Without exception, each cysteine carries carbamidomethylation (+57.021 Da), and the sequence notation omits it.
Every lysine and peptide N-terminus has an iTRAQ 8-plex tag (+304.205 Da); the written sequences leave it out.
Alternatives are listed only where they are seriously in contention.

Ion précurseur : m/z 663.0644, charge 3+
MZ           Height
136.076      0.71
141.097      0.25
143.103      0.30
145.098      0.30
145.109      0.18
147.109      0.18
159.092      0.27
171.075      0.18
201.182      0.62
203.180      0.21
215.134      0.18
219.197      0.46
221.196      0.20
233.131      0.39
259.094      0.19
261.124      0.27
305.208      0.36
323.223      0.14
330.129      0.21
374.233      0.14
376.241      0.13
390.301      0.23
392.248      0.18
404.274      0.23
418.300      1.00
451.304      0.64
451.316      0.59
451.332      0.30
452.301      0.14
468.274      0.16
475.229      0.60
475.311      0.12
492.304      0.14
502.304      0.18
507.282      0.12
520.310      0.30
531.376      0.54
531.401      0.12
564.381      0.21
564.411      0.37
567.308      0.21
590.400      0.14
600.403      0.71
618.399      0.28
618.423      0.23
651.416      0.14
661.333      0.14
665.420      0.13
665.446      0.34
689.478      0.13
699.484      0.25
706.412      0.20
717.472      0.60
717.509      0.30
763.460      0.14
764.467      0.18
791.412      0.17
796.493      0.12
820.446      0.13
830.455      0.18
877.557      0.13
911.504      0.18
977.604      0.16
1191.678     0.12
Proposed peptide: LISVPYVDMTLK [99%]
Modified residues: only the fixed ones
Chemical formula: C78[13C]14H155N19[15N]2O24S
Calculated monoisotopic mass: 1986.1685 Da
Error: +1.4 ppm
Bonds covered: 10 of 11
Interpreted peaks:
ion	m/z
Y immonium	136.076
a1	390.301
b1	418.300
y1	451.316
b2	531.376
y2	564.411
b3-H2O	600.403
b3	618.423
y3	665.446
b4-H2O	699.484
b4	717.472
y4	796.493
y5	911.504
b6	977.604
b8	1191.678

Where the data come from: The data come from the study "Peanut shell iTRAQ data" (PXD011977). This one is from Arachis hypogaea. Recorded for this sample: run type: fraction series; material: shell; extract: high-pH reversed-phase peptide fraction; itraq channels: mixed treatment conditions. The protease used was trypsin. Measured on TripleTOF 5600.